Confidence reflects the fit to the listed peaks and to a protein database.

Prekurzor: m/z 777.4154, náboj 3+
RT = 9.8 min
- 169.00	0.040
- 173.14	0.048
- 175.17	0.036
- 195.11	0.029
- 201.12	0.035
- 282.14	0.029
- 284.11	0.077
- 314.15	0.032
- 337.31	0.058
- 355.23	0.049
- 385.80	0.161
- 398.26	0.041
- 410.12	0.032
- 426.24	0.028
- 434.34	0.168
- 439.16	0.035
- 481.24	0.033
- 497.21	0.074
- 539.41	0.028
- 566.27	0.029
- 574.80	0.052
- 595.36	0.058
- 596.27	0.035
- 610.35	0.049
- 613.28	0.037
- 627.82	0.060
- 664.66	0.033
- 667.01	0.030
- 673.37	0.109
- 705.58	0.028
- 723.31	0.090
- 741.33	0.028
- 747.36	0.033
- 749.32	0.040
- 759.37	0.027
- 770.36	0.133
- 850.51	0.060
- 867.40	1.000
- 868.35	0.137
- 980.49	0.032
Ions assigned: {"y1+ +R": 175.17, "y6+": 673.37, "y6++": 337.31, "y7+ +P": 770.36, "y7++": 385.80, "y8+ +P": 867.40, "y8++": 434.34, "y9+ +I": 980.49, "b3+ +NKA": 314.15, "b6+ +PAL": 595.36, "b11++": 539.41, "b12++ +A": 574.80, "b13++ +A": 610.35, "y8-NH3+": 850.51, "b7+ or b15-H2O++": 723.31}
Candidate sequences:
1) NKAPALQPGEAAAMIPPPQSSVR (99%)
Mods: none
Chemical formula: C101H168N30O31S
Theoretical neutral mass: 2329.2212 Da
Neutral mass: 2329.224 Da

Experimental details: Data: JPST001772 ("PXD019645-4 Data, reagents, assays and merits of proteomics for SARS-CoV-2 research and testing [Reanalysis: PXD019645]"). Spectral libraries for DIA and PRM assays of viral proteins were also generated. Protein cleavage by trypsin. Analysis was carried out on Orbitrap Fusion Lumos. Fragment masses are of low resolution, good to about 0.5 m/z.